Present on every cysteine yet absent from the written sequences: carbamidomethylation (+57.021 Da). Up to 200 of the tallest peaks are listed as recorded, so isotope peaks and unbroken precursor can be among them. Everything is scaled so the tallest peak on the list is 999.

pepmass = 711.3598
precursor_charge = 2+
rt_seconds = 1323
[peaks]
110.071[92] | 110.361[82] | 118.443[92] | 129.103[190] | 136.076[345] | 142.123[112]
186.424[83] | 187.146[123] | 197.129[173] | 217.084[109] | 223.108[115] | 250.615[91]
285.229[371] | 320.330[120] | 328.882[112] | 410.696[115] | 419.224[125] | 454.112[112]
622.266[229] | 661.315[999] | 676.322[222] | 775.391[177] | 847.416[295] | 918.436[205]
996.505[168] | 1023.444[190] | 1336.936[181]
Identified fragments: 129.103 y1-H2O, 187.146 a2, 197.129 b2-H2O, 661.315 y6, 847.416 y8, 918.436 y9
Peptide call: ITTSTASVPTDSNK
Est. probability: 60%
Precursor neutral mass: 1420.705 Da
Likely also present: INTHPNSSDGSSYVEQGNTK (3+, m/z 712.33): 419.224 y4, 676.322 y6, 775.391 y7, 1023.444 b10

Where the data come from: Species: Candida albicans. The study develops mass spectrometry and bioinformatics pipelines to detect low-level amino acid misincorporation across the Candida albicans proteome. It compares a wild-type strain with an engineered strain that misincorporates leucine at high levels at CUG codons. Each lysate was split into 8 gel fractions, and the fractions were reinjected using exclusion lists. Experimental condition: strain: T0; genotype: wild type; material: cells; medium: YPD; time: exponential phase (OD 1.0-1.5). Protease used: trypsin. Instrument of acquisition: Q Exactive.